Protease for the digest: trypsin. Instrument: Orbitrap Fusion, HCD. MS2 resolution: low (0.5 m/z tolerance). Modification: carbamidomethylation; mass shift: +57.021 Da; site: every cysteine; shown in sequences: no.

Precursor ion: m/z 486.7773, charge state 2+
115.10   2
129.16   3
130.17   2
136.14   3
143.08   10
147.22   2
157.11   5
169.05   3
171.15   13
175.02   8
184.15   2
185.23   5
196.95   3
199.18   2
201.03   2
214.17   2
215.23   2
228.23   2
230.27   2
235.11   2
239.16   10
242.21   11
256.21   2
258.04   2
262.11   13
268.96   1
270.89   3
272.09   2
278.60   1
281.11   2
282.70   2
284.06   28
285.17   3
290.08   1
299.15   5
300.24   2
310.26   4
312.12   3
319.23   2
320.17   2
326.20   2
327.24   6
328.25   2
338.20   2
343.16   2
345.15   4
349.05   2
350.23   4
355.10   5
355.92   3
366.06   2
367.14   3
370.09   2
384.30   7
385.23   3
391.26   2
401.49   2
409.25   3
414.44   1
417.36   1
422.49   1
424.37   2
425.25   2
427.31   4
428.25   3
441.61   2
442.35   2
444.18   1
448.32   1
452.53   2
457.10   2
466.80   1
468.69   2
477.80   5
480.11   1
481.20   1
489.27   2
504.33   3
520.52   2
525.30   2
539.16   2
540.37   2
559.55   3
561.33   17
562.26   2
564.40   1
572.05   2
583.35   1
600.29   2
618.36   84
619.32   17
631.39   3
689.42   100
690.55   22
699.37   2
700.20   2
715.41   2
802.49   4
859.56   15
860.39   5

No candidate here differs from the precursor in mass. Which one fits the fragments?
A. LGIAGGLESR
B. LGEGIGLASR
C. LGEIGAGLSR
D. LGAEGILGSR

A, peptide LGIAGGLESR. b and y ions matched to peaks: 15 for A, 7 for B, 8 for C and 10 for D.

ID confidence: very strong, 99%
Peak identities:
143.08	a2
157.11	y1-H2O
171.15	b2
175.02	y1
256.21	a3
262.11	y2
284.06	b3
327.24	a4
384.30	a5
504.33	y4
561.33	y5
562.26	y5 iso1
600.29	y6-H2O
618.36	y6
619.32	y6 iso1
689.42	y7
690.55	y7 iso1
802.49	y8
859.56	y9
860.39	y9 iso1